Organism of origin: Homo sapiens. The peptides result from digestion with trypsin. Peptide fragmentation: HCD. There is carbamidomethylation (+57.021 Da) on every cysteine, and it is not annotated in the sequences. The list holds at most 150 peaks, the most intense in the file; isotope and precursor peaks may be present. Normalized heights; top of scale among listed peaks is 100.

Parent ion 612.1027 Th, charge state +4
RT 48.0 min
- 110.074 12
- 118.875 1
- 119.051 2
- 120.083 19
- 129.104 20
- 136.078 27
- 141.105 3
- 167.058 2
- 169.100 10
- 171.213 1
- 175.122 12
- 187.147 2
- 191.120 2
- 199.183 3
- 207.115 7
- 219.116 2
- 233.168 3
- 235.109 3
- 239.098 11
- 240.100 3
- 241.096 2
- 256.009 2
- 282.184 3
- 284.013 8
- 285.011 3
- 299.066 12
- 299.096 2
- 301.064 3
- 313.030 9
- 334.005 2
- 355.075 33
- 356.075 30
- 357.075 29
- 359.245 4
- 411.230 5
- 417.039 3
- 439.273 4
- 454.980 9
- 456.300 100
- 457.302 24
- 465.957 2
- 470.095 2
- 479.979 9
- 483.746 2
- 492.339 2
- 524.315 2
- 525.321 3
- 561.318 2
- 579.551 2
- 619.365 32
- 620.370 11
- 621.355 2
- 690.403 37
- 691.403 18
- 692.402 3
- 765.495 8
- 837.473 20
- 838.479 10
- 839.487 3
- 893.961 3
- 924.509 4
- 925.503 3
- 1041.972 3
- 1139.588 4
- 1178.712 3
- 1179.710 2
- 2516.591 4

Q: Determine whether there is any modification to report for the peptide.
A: No, none.

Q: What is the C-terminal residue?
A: The residue is arginine (R).

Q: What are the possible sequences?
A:
1. KPALELLHYLKNTSFAYPAIR: confident

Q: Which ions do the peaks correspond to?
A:
m/z 110.074: immonium H
m/z 120.083: immonium F
m/z 136.078: immonium Y
m/z 141.105: int PA-CO
m/z 169.100: int PA
m/z 175.122: y1
m/z 191.120: int FA-CO
m/z 207.115: int SF-CO
m/z 219.116: int FA
m/z 235.109: int SF
m/z 282.184: int PAL
m/z 359.245: y3
m/z 411.230: int PALE
m/z 439.273: y4-NH3
m/z 456.300: y4
m/z 457.302: y4 iso1
m/z 524.315: b9-H2O^2
m/z 619.365: y5
m/z 620.370: y5 iso1
m/z 690.403: y6
m/z 691.403: y6 iso1
m/z 692.402: y6 iso2
m/z 765.495: b7
m/z 837.473: y7
m/z 838.479: y7 iso1
m/z 839.487: y7 iso2
m/z 924.509: y8
m/z 1178.712: b10
m/z 1179.710: b10 iso1

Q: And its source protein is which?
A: Small ribosomal subunit protein mS29 (DAP3, P51398), residues 103 to 123.

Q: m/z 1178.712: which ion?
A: m/z 1178.712: b10, the first 10 residues (KPALELLHYL), charge 1+.